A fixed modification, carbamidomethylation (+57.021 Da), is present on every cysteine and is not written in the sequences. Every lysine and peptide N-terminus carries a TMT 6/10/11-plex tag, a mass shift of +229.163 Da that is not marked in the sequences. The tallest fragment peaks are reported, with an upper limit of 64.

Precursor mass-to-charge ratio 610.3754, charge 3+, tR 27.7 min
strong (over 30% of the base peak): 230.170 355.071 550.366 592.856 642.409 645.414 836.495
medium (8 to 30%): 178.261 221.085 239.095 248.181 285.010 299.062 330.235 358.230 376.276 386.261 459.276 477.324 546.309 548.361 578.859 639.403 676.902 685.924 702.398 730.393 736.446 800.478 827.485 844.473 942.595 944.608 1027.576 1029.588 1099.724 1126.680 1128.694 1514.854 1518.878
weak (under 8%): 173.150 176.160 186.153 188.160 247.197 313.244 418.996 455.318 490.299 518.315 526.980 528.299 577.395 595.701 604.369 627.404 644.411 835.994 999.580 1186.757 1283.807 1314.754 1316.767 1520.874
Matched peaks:
ion	m/z
y1 +K	376.276
y2 +T	477.324
y3 +A	548.361
y4 +P	645.414
y6 +PK	1099.724
y6++	550.366
y7 +S	1186.757
y8 +P	1283.807
y8++	642.409
y9++ +S	685.924
y10++ +T	736.446
b1 +Q	358.230
b2 +T	459.276
b3 +S	546.309
b5 +PS	730.393
b7++ +PK	592.856
b9++ +PA	676.902
y4-H2O	627.404
b3-H2O	528.299
a1	330.235
a3	518.315
a5	702.398
precursor-H2O+++	604.369
int PK	455.318
int PSPK	639.403
intact tag	230.170
First choice: QTSPSPKPATK (high)
Formula: C73[13C]12H144N17[15N]3O23
Intensity explained: 53%
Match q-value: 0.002
Taxon: Cricetulus griseus
Termini: one end was not made by the enzyme
Residues whose order the peaks leave open: P6-K7

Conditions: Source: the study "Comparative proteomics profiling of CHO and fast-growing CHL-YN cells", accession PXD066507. Sample organism: Cricetulus griseus. Protein cleavage by trypsin. MS/MS on Orbitrap Fusion Lumos, fragmentation by HCD.